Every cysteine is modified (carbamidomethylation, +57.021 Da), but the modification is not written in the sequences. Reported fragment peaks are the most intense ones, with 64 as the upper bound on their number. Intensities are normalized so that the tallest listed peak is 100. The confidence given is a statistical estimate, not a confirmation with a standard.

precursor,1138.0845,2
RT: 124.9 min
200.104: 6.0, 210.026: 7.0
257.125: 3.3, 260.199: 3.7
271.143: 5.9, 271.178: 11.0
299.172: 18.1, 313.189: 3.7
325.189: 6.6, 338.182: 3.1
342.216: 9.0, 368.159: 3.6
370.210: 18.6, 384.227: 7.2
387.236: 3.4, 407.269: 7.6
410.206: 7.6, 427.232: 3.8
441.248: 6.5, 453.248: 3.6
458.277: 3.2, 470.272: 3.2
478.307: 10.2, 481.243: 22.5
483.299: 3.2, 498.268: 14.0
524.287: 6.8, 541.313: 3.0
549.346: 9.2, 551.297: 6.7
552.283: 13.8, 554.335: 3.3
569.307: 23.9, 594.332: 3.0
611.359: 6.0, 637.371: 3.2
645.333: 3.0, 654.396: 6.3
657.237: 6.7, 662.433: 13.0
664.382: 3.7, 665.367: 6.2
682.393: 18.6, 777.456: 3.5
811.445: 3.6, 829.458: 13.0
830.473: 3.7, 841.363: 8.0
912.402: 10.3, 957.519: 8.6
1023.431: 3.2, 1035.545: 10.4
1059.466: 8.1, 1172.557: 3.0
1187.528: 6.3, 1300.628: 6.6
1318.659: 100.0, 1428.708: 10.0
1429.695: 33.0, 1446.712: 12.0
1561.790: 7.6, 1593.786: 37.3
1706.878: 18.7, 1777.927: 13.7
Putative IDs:
* AGGLAQALFQPADEEDLAAFLK (0.99)
Modifications: none
Chemical formula: C103H159N25O33
Monoisotopic mass: 2274.1532 Da
Precursor mass error: +0.5 ppm
Intensity explained: 79%
Bonds covered: 14 of 21
Precursor neutral mass: 2274.154 Da
Marked peaks: 200.104 (internal AQ); 260.199 (y2+); 271.143 (internal AQA); 271.178 (a4+); 299.172 (b4+); 313.189 (internal LAQ); 342.216 (a5+); 370.210 (b5+); 384.227 (internal LAQA); 407.269 (y3+); 478.307 (y4+); 481.243 (b6-NH3+); 498.268 (b6+); 541.313 (a7+); 549.346 (y5+); 551.297 (b7-H2O+); 552.283 (b7-NH3+); 569.307 (b7+); 654.396 (a8+); 657.237 (internal PADEED); 662.433 (y6+); 664.382 (b8-H2O+); 665.367 (b8-NH3+); 682.393 (b8+); 777.456 (y7+); 811.445 (b9-H2O+); 829.458 (b9+); 957.519 (b10+); 1035.545 (y9+); 1318.659 (y12+); 1428.708 (y13-H2O+); 1429.695 (y13-NH3+); 1446.712 (y13+); 1593.786 (y14+); 1706.878 (y15+); 1777.927 (y16+)

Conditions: Cleaved with trypsin. MS instrument: Q Exactive.